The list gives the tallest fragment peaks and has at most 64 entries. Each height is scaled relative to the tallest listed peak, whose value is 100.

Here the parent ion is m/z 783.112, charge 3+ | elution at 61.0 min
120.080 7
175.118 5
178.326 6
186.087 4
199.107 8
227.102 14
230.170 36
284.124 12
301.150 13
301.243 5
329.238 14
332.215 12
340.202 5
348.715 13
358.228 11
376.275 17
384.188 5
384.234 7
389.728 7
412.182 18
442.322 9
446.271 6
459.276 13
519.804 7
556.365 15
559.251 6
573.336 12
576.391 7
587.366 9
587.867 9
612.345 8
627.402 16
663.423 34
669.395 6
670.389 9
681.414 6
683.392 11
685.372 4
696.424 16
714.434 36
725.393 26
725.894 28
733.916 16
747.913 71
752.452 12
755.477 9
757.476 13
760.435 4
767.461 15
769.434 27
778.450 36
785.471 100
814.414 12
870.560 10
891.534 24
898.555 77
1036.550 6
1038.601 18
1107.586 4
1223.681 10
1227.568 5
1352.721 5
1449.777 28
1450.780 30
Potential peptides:
1. [+229.1629]-VLNASAIPEGQFIDSK[+72.0211]K[+229.1629] (0.60)
Ion assignments: 120.08 is immonium F, 186.09 is internal NA, 199.11 is internal PE-CO, 227.10 is internal PE, 230.17 is intact tag, 284.12 is internal PEG, 301.24 is a1, 329.24 is b1, 332.22 is y3^2, 376.28 is y1, 389.73 is y4^2, 412.18 is internal PEGQ, 442.32 is b2, 446.27 is y5^2, 519.80 is y6^2, 556.37 is b3, 559.25 is internal PEGQF, 576.39 is y2, 612.35 is y8^2, 627.40 is b4, 663.42 is y3, 696.42 is b5-H2O, 714.43 is b5, 725.39 is y10^2, 725.89 is y10^2+i, 757.48 is a6, 760.44 is y4-H2O, 767.46 is b6-H2O, 778.45 is y4, 785.47 is b6, 870.56 is a7, 891.53 is y5, 898.56 is b7, 1038.60 is y6, 1223.68 is y8, 1352.72 is y9, 1449.78 is y10, 1450.78 is y10+i

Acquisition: The sample analysed here came from Mus musculus. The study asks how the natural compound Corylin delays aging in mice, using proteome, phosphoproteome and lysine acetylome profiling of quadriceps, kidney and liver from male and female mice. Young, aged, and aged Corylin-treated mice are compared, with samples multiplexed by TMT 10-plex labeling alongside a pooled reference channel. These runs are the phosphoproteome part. Experimental condition: strain: C57BL/6J; material: quadriceps muscle; extract: TiO2 phosphopeptide enrichment (acetyl-lysine flow-through); sex: female; mixed groups: young, aged, aged + Corylin, pooled reference. The proteins had been digested by trypsin. The instrument in this experiment was Orbitrap Fusion Lumos.